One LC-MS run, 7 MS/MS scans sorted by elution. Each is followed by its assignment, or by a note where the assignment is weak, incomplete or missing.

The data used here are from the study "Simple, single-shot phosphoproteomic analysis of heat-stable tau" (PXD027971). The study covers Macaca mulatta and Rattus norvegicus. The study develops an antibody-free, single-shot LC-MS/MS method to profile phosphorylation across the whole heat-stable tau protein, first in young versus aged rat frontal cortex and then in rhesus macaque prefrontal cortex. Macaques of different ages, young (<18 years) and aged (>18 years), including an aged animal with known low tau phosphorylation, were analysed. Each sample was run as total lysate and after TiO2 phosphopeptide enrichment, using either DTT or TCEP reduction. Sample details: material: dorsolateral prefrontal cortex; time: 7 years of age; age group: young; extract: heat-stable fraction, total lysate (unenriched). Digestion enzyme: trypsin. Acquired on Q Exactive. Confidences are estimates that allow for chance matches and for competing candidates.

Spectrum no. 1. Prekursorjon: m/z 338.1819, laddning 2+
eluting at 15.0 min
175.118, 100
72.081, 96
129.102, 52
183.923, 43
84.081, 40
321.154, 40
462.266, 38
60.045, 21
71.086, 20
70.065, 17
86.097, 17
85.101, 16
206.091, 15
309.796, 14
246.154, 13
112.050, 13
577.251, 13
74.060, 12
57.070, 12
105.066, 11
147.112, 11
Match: no peptide assigned
Neutral mass: 674.349 Da

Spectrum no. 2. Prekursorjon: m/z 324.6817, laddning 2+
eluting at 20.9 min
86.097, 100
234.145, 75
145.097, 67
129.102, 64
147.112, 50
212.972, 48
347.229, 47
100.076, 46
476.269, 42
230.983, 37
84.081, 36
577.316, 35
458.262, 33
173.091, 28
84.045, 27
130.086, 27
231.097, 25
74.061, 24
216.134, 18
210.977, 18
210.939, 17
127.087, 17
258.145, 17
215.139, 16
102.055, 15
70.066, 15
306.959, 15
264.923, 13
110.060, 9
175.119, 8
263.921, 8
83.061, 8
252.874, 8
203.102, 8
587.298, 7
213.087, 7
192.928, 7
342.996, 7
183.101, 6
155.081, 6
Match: not identified
Neutral mass: 647.349 Da

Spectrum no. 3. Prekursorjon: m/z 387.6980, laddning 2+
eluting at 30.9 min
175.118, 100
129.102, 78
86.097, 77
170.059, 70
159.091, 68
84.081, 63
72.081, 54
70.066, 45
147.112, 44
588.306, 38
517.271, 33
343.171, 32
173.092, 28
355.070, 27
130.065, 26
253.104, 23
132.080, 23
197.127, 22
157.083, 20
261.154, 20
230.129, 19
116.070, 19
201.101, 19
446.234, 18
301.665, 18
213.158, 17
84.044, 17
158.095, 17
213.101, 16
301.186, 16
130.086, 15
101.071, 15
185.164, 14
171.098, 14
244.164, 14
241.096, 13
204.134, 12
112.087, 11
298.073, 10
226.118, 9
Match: WAAGQNK
Estimated probability: 95%
Formula: C34H51N11O10
Intensity explained: 36%
Cleavages seen: 5 of 6
Neutral mass: 773.381 Da
Annotated peaks: y1 147.112, y2 261.154, y4 446.234, y5 517.271, y6 588.306, y1-H2O 129.102, y1-NH3 130.086, a2 230.129, imm(Q-NH3) 84.044, imm(K-NH3) 84.081, imm(Q) 101.071, imm(W) 159.091

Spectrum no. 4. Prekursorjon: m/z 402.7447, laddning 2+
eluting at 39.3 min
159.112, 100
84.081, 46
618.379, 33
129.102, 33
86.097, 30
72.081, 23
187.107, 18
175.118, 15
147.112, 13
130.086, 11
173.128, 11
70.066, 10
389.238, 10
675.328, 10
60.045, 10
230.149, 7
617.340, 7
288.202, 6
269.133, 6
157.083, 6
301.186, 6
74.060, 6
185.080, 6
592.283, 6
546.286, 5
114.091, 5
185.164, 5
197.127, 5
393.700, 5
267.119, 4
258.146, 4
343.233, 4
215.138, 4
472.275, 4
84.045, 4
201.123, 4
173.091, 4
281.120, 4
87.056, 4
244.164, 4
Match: unassigned
Neutral mass: 803.475 Da

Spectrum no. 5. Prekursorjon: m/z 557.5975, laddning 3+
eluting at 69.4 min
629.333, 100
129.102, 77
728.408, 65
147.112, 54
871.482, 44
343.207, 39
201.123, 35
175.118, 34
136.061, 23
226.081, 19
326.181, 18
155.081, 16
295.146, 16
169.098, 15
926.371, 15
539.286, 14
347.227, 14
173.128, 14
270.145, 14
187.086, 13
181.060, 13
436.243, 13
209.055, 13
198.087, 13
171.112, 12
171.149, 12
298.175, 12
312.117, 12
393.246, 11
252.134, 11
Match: unassigned
Neutral mass: 1669.771 Da

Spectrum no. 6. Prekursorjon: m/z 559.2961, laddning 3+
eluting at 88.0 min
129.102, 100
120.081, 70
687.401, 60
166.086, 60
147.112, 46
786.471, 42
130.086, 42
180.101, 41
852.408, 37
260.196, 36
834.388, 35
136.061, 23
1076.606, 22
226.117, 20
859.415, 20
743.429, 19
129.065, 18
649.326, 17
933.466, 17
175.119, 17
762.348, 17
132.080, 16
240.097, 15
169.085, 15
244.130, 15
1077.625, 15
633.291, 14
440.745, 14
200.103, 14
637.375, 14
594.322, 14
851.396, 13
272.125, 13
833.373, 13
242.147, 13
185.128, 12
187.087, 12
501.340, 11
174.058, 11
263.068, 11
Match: none found
Neutral mass: 1674.866 Da

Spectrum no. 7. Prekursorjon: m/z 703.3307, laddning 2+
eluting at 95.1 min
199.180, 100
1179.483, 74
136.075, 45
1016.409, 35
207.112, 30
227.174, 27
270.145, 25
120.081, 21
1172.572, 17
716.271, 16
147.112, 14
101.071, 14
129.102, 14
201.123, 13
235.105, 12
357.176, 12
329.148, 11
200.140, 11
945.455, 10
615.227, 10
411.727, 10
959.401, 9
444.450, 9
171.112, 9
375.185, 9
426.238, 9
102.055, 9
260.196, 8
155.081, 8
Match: no confident match
Neutral mass: 1404.647 Da